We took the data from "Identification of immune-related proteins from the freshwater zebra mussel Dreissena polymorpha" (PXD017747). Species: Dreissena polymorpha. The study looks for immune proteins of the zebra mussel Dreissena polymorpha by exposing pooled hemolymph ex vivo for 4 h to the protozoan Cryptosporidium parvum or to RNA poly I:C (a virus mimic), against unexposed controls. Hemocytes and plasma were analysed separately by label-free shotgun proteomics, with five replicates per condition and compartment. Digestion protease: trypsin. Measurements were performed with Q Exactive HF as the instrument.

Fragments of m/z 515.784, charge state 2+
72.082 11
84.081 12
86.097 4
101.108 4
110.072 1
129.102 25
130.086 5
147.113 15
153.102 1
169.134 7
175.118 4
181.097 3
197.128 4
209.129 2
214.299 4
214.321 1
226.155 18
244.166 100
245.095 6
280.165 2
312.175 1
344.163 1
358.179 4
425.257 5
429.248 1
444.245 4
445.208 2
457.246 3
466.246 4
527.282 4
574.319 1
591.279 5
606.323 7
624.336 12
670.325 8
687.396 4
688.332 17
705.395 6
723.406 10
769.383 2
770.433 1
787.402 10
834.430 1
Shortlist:
1. VPM[Oxidation]LSKDPK, 99%
Mods: oxidation on M3; Chemical formula: C45H79N11O14S; Calculated monoisotopic mass: 1029.5529 Da; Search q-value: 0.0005; Source protein: Arginine kinase (DPMN_045310, A0A9D4I1A3); Location: 340-348; Species: Dreissena polymorpha
Peak identities:
immonium V: 72.082
immonium K-NH3: 84.081
immonium L/I: 86.097
immonium K: 101.108
y1-H2O: 129.102
y1-NH3: 130.086
y1: 147.113
a2: 169.134
b2: 197.128
y2-H2O: 226.155
y2: 244.166
internal-PM[Oxidation]: 245.095
b3-CH4SO: 280.165
b3: 344.163
internal-PM[Oxidation]L: 358.179
internal-LSKD: 444.245
internal-PM[Oxidation]LS: 445.208
b4: 457.246
y8++: 466.246
y5: 574.319
y6: 687.396
internal-PM[Oxidation]LSKD: 688.332
b7-CH4SO: 723.406
b7-H2O: 769.383
b7: 787.402
y7: 834.430